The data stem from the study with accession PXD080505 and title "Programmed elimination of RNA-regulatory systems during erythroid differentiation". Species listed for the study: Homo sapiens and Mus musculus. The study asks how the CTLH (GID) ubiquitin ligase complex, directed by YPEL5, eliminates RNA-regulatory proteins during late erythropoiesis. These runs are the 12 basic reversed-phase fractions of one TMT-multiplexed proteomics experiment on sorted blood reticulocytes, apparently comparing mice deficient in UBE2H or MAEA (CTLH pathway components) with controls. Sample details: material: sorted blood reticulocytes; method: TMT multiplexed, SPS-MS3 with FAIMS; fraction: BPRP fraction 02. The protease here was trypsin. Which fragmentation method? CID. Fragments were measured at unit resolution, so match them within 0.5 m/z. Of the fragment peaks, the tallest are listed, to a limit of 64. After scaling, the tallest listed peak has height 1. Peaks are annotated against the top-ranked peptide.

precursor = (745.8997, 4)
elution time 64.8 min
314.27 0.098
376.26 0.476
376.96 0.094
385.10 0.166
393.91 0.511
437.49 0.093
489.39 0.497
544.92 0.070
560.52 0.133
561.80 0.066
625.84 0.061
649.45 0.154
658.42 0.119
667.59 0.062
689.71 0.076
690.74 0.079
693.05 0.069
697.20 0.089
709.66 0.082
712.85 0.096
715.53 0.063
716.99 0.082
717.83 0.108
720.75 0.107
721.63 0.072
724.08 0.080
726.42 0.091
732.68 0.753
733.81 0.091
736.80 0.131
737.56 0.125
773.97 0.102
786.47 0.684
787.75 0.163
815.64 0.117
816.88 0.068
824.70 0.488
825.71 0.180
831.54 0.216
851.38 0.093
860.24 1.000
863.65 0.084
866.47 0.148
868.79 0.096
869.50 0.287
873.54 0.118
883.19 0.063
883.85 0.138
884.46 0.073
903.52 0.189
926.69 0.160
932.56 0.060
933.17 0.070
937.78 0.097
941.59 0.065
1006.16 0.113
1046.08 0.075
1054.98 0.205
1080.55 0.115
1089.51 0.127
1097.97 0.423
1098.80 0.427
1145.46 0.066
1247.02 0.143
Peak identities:
* 314.27 = b3
* 376.26 = y1
* 385.10 = b4
* 393.91 = y5++
* 437.49 = y6++
* 489.39 = y2
* 544.92 = y8++
* 560.52 = y3
* 667.59 = y11++
* 717.83 = b14++
* 724.08 = y12++
* 786.47 = y5
* 815.64 = b16-H2O++
* 824.70 = b16++
* 860.24 = b17++
* 866.47 = y15++ or y23+++
* 873.54 = y6
* 903.52 = b18++
* 932.56 = y25+++
* 1054.98 = b21++
* 1089.51 = b22-NH3++ or b22-H2O++
* 1097.97 = b22++
* 1247.02 = b25++
Peptide candidates:
1. NAQAPLSLTESHLATLASSSQSPEAIK[+229.1629], almost certain, 99%
Precursor mass error: -0.6 ppm | Matched intensity: 53% | Backbone bonds with an ion: 14 of 26 | Protein: Dual E2 ubiquitin-conjugating enzyme/E3 ubiquitin-protein ligase BIRC6 (Birc6, O88738) | Observed mass: 2979.570 Da